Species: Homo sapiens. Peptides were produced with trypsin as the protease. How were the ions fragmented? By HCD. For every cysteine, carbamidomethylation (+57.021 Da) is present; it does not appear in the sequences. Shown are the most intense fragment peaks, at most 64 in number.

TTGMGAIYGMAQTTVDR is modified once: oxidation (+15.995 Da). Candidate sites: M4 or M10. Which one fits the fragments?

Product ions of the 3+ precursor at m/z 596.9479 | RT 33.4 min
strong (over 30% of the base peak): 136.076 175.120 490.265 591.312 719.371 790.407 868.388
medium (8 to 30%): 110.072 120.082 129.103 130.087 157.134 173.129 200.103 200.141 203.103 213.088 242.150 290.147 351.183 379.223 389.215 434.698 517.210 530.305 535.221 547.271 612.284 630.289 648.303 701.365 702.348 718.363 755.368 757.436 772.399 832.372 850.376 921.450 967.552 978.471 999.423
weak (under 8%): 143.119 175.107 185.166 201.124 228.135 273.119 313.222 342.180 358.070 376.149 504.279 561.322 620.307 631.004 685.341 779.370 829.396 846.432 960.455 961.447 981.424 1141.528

Result: site M4, TTGM(+15.99)GAIYGMAQTTVDR. M4 accounts for b7 at 648.303, b9 at 868.388 and y9 at 978.471, which M10 cannot do.

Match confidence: 0.99
What each peak is: 136.076 is Y immonium, 173.129 is int TV-CO, 175.107 is a2, 175.120 is y1, 200.103 is int AQ, 201.124 is int TV, 203.103 is b2, 242.150 is int GAI, 273.119 is y2-NH3, 290.147 is y2, 351.183 is y6-H2O++, 389.215 is y3, 490.265 is y4, 517.210 is b6-H2O, 535.221 is b6, 591.312 is y5, 620.307 is a7, 630.289 is b7-H2O, 648.303 is b7, 701.365 is y6-H2O, 702.348 is y6-NH3, 719.371 is y6, 772.399 is y7-H2O, 790.407 is y7, 850.376 is b9-H2O, 868.388 is b9, 921.450 is y8, 960.455 is y9-H2O, 961.447 is y9-NH3, 978.471 is y9, 981.424 is b10-H2O, 999.423 is b10, 1141.528 is y10